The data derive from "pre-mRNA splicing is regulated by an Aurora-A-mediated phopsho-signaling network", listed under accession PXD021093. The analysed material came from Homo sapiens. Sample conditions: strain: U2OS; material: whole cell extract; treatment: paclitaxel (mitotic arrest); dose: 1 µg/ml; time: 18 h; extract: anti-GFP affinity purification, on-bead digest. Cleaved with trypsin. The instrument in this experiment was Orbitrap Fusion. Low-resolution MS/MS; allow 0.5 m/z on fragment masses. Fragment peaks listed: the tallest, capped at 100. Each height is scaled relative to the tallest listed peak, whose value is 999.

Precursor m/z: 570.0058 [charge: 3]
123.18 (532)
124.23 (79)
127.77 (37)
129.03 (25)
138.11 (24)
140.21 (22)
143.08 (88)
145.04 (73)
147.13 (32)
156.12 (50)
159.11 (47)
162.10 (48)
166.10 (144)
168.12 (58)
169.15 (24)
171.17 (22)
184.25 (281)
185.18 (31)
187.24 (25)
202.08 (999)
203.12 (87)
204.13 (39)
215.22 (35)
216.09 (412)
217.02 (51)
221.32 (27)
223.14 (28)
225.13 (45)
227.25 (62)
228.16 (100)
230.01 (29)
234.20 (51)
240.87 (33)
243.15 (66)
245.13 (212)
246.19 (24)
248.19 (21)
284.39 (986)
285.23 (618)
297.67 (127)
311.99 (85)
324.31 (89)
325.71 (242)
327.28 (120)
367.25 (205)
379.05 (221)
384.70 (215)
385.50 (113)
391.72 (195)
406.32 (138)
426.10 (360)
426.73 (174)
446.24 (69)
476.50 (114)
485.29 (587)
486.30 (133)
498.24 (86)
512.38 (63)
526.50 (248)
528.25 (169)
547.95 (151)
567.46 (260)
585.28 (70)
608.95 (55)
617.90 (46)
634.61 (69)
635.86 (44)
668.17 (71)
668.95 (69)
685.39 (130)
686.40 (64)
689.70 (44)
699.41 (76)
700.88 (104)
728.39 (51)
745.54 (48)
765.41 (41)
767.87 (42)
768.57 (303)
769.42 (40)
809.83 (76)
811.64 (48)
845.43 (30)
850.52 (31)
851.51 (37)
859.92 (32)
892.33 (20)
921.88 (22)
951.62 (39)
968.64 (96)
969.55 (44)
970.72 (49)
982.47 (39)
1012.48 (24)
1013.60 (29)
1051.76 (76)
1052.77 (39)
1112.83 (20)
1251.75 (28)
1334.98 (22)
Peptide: LGRLGASARLHVETVK as its M+1 isotope
Estimated probability: 85%
Other contenders: anything else, probability 15%
Modified residues: none
Elemental formula: C74H131N25O21
Monoisotopic mass: 1705.9951 Da
Species: Homo sapiens
Stretches of unproven order: L1-G2, L4-L10, H11-V12, E13-V15
Ions assigned: 143.08 -> a2 | 147.13 -> y1 | 171.17 -> b2 | 228.16 -> y2-H2O | 327.28 -> b3 | 476.50 -> y4 | 498.24 -> b10²⁺ | 768.57 -> y14²⁺